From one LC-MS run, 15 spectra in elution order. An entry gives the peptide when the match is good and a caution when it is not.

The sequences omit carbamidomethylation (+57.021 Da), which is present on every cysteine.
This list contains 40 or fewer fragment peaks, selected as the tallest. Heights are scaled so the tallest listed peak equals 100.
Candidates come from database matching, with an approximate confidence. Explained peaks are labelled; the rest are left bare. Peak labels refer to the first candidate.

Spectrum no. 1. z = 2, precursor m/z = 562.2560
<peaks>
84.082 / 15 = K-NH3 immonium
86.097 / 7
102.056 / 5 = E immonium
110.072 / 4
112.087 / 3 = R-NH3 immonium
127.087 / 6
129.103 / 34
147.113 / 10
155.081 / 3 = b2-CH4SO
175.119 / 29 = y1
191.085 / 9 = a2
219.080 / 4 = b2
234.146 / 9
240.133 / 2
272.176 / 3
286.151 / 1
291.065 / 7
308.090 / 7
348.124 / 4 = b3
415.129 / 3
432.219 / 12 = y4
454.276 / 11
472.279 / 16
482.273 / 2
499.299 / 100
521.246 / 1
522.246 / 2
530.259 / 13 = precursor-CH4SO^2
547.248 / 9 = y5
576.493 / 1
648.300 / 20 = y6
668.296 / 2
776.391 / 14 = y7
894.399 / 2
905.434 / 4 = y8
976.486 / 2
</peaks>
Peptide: M[Oxidation]AEKTDAADR
Match confidence: 0.99

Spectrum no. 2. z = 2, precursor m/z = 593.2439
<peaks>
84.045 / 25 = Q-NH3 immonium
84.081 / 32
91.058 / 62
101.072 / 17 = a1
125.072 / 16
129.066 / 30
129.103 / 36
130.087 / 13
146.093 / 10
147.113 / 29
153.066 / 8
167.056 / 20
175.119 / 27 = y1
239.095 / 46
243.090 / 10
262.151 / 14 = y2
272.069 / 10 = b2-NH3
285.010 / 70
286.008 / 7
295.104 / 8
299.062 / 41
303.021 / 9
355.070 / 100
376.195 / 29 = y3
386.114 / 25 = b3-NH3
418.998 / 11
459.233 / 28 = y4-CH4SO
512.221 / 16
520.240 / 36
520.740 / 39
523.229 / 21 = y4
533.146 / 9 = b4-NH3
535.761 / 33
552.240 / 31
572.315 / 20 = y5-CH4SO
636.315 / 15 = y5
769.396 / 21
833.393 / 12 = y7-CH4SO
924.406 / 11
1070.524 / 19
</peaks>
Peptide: QCNM[Oxidation]LM[Oxidation]NSR
Match confidence: 0.99

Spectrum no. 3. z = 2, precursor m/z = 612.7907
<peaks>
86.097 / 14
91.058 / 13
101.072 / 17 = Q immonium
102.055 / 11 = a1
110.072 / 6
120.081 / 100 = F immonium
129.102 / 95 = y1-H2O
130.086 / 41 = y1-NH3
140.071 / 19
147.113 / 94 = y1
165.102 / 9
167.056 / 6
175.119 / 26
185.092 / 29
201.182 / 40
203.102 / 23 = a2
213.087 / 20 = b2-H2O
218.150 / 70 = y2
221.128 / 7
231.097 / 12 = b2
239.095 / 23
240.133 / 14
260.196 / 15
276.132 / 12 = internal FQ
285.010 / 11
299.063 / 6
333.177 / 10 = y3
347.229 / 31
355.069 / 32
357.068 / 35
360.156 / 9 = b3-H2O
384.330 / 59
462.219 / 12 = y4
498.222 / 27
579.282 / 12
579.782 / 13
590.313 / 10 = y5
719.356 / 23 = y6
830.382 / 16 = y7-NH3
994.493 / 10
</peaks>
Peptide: ETFQEKEDAK
Match confidence: 0.99

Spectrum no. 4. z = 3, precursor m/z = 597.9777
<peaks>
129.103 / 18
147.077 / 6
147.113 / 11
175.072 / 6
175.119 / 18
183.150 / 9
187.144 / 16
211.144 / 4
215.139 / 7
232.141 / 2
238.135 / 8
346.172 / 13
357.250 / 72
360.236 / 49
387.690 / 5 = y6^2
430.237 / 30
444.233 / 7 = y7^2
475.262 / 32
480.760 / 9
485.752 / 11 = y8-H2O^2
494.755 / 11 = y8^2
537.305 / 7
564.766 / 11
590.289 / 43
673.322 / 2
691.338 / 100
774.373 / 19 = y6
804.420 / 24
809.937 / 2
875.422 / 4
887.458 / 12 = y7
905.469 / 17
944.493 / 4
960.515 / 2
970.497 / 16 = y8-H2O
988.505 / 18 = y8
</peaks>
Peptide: YQRDQLTLVADWQR
Match confidence: 0.60

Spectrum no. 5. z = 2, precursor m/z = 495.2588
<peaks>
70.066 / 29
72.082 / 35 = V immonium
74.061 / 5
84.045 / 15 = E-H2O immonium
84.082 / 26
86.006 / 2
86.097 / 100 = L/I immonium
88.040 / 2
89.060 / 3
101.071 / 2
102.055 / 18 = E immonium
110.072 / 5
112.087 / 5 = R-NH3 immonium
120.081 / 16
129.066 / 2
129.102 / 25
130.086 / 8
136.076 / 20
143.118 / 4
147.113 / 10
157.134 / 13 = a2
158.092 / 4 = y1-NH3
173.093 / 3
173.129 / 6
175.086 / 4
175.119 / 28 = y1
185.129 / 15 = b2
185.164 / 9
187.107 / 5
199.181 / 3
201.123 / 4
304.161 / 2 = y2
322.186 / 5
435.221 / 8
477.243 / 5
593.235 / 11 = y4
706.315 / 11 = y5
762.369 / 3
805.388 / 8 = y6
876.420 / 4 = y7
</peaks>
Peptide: LAVICEER
Match confidence: 0.99

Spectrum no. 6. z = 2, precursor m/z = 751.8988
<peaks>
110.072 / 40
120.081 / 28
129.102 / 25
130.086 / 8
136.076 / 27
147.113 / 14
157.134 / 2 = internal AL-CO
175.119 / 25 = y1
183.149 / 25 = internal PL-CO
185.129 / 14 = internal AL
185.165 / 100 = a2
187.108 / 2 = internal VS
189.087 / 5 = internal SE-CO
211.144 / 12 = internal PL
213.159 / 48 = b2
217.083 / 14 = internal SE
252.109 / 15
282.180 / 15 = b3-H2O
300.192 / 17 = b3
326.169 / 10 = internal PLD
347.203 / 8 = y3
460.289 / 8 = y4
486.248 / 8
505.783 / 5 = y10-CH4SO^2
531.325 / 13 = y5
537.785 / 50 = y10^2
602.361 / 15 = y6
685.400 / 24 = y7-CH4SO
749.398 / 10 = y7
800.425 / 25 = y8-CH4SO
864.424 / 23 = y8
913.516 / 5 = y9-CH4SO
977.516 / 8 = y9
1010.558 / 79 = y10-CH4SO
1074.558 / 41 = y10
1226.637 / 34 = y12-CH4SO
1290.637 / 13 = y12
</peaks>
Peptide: LVSEPLDM[Oxidation]AALTAR
Match confidence: 0.99

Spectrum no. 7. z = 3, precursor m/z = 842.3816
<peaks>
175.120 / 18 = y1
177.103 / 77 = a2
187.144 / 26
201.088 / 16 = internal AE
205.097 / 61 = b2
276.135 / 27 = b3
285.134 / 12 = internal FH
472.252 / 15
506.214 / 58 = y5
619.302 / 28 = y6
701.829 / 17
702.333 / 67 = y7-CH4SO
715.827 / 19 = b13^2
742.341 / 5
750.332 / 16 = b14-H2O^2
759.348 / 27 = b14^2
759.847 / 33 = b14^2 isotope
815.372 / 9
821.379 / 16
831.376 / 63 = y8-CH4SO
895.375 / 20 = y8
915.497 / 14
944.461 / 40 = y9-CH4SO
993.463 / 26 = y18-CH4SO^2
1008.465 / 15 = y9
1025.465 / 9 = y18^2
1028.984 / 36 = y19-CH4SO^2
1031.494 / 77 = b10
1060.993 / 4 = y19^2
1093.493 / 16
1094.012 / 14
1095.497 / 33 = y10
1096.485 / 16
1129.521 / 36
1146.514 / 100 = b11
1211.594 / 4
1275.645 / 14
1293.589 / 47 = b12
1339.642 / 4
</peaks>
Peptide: GFAEAGVNREDFHSIEM[Oxidation]IGGGCR
Match confidence: 0.99

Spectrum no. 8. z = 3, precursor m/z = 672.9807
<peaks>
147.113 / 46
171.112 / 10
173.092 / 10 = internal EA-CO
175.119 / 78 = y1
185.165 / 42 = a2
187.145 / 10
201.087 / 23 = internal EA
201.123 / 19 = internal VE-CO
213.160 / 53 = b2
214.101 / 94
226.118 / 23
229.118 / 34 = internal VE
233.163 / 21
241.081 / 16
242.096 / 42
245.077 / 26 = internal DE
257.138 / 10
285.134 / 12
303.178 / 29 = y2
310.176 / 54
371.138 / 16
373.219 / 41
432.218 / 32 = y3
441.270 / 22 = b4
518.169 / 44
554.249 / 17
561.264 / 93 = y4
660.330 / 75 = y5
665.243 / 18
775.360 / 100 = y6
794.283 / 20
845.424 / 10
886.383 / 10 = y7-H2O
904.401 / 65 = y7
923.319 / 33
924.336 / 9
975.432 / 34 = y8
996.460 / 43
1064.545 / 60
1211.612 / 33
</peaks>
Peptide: VLVEVDEEEAEDVEEQR
Match confidence: 0.99

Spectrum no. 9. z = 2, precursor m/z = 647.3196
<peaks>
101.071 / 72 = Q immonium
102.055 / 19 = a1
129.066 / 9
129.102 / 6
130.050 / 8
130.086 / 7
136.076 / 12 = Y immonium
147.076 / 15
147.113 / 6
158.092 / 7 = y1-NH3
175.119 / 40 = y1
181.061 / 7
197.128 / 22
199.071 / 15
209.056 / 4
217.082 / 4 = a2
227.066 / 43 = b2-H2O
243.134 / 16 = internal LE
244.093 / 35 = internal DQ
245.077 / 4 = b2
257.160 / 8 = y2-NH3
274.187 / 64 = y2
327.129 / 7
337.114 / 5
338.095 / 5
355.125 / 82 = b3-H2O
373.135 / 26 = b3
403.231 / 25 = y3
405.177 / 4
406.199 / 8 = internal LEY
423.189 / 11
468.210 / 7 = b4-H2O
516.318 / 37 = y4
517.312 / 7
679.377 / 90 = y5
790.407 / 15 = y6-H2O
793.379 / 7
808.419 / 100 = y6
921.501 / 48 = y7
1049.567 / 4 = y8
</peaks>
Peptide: EDQLEYLEVR
Match confidence: 0.99

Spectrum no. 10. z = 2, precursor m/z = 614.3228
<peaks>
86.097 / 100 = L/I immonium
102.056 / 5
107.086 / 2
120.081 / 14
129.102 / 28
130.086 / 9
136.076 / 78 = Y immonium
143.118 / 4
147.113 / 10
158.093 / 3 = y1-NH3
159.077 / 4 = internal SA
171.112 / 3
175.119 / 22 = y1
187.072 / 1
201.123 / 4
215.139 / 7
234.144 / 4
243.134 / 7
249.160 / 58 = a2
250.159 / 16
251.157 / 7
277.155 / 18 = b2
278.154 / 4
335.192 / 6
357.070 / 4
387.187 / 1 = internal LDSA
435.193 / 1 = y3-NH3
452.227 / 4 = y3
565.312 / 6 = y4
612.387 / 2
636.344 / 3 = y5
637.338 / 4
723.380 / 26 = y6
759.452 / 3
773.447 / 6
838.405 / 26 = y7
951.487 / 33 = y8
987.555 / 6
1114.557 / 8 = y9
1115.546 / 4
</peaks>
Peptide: IYLDSALYNR
Match confidence: 0.99

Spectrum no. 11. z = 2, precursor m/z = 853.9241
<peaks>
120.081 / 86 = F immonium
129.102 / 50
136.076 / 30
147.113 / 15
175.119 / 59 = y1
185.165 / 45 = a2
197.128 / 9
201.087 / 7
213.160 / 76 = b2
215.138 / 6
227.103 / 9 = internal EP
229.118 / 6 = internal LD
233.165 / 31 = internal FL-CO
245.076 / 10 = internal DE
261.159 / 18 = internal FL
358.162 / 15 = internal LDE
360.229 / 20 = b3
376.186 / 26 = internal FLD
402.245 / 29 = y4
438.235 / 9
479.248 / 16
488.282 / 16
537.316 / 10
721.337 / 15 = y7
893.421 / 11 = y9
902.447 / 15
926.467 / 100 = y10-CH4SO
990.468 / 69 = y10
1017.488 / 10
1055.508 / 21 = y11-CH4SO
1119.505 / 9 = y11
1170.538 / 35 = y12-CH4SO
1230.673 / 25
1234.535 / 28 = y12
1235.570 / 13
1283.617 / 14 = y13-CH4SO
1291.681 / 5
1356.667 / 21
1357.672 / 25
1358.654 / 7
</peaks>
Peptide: LVFLDEPTAGM[Oxidation]DVGAR
Match confidence: 0.99

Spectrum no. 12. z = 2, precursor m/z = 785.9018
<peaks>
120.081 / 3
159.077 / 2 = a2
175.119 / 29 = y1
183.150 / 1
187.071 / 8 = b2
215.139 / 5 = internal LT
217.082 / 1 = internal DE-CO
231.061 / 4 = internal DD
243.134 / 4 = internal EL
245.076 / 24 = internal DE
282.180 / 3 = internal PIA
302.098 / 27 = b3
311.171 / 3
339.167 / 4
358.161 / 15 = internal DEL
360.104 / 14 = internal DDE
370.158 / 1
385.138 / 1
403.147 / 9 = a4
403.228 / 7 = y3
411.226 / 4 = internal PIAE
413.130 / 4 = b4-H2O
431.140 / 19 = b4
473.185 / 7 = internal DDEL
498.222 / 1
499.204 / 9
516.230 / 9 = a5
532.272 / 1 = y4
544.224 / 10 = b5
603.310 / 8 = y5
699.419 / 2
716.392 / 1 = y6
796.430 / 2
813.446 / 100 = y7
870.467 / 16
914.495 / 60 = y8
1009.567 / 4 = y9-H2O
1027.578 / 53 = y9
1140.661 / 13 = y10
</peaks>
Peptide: ADDELLTPIAEIDR
Match confidence: 0.99

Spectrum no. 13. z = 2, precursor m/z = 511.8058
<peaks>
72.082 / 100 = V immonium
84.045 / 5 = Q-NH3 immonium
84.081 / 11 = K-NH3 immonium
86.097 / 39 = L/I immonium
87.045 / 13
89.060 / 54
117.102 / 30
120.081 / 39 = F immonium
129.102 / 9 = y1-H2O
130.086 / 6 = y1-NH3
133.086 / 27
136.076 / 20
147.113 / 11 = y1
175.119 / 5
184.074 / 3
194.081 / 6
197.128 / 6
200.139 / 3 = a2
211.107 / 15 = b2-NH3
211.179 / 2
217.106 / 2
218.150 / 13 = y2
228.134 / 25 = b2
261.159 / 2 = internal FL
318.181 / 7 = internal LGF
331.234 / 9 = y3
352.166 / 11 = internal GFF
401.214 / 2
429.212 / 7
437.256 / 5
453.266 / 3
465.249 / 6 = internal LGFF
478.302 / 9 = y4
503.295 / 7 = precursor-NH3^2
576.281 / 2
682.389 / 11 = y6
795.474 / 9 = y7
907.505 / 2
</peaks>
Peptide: VQLGFFLAK
Match confidence: 0.99

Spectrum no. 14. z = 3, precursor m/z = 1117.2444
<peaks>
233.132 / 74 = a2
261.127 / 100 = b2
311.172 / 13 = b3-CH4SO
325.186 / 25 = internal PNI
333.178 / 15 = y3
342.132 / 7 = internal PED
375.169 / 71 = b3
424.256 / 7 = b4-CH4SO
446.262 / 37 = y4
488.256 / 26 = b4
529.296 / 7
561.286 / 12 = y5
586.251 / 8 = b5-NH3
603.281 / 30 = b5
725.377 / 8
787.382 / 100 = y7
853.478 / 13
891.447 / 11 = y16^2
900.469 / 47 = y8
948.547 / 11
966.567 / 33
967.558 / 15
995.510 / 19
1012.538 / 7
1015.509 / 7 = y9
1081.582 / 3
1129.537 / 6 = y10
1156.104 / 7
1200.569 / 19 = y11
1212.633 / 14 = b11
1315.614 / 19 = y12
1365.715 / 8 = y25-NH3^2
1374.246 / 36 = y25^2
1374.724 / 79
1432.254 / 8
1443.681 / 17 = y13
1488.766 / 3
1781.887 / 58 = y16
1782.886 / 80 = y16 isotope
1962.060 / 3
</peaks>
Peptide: M[Oxidation]LNLDPNILTADKLPQIKDANDLPEDLGEK
Match confidence: 0.99

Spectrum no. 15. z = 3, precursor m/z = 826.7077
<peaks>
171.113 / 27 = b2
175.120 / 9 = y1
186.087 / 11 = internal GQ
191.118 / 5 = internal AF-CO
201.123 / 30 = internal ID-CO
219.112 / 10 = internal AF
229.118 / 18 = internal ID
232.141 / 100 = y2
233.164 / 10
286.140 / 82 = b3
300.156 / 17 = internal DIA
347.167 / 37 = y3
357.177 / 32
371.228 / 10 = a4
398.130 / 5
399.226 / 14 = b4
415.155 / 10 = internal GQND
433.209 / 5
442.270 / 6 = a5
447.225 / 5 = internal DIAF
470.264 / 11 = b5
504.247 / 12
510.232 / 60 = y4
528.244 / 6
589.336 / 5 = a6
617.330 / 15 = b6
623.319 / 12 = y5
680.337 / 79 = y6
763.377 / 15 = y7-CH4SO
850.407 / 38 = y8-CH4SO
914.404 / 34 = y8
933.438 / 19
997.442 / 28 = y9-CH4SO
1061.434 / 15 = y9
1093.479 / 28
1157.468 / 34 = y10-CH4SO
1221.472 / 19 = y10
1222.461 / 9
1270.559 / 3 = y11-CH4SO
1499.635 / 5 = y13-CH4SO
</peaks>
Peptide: GIDIAFLGQNDLCM[Oxidation]SM[Oxidation]GLYDGR
Match confidence: 0.99

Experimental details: The specimen is from Leishmania mexicana MHOM/GT/2001/U1103. The study defines the protein composition of the Leishmania mexicana promastigote flagellum. Promastigotes were deflagellated by calcium shock and mechanical shearing; isolated flagella and deflagellated cell bodies were each split into detergent-soluble and detergent-insoluble fractions, and the four fractions were compared by label-free spectral index quantitation (SINQ) to find proteins enriched in each. Protein cleavage by trypsin. Data were collected on Q Exactive.